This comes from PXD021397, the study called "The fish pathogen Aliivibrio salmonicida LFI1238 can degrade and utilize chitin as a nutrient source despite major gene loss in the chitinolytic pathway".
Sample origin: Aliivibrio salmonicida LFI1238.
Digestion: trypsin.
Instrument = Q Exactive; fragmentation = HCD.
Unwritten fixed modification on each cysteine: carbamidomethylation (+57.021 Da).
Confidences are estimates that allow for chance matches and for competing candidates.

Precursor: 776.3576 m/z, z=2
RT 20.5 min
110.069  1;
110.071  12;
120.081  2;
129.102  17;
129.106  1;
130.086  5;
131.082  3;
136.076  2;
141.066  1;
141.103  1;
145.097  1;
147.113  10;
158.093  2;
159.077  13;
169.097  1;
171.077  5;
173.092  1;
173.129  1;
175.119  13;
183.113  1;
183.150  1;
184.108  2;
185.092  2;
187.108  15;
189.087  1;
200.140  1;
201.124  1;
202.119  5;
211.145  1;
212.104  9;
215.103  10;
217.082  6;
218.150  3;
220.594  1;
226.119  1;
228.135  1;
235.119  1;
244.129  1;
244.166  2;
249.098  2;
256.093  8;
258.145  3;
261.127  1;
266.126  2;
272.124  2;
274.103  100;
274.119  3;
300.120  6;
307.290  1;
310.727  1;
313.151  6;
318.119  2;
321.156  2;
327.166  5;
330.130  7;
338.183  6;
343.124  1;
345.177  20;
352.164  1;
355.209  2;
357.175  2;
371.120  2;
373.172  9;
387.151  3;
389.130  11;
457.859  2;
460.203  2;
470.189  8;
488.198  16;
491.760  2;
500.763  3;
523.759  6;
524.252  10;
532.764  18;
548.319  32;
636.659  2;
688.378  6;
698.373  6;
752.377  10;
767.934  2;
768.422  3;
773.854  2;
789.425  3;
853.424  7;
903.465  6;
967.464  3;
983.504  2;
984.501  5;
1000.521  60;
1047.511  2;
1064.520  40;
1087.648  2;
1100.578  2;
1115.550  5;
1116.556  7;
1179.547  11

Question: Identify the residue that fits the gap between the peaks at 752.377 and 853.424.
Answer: A difference of 101.047 is observed; it matches threonine (T), residue mass 101.048.

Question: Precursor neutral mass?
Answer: With 1.00728 as the proton mass, (m/z − 1.00728) × 2 = 1550.701 Da.

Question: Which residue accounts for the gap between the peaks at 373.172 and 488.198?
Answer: The residue matching the gap of 115.026 is aspartate (D), residue mass 115.027.

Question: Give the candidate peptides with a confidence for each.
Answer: TGDVDPNTGM(+15.99)PIYR 99%

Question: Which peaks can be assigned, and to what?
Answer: 175.119 y(1), 338.183 y(2), 548.319 y(4), 752.377 y(6), 853.424 y(7), 967.464 y(8), 1064.520 y(9), 532.764 y(9)++, 1179.547 y(10), 159.077 b(2), 274.103 b(3), 373.172 b(4), 488.198 b(5), 158.093 y(1)-NH3, 321.156 y(2)-NH3, 688.378 y(6)-CH4SO, 789.425 y(7)-CH4SO, 903.465 y(8)-CH4SO, 1000.521 y(9)-CH4SO, 500.763 y(9)-CH4SO++, 523.759 y(9)-H2O++, 524.252 y(9)-NH3++, 1115.550 y(10)-CH4SO, 141.066 b(2)-H2O, 256.093 b(3)-H2O, 470.189 b(5)-H2O, 131.082 a(2), 345.177 a(4), 460.203 a(5), 183.150 internal PI-CO, 184.108 internal PN-CO, 187.108 internal DV-CO, 211.145 internal PI, 212.104 internal PN, 215.103 internal DV, 272.124 internal GDV, 313.151 internal PNT, 330.130 internal DVD, 387.151 internal GDVD, 136.076 immonium Y, 1116.556 y(10)-CH4SO isotope

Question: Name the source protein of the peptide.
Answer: TonB-dependent iron-siderophore receptor (VSAL_I0137, B6EP95), residues 556 to 569.

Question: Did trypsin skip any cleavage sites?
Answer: The peptide contains none.

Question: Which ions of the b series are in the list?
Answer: b2, b3, b4 and b5.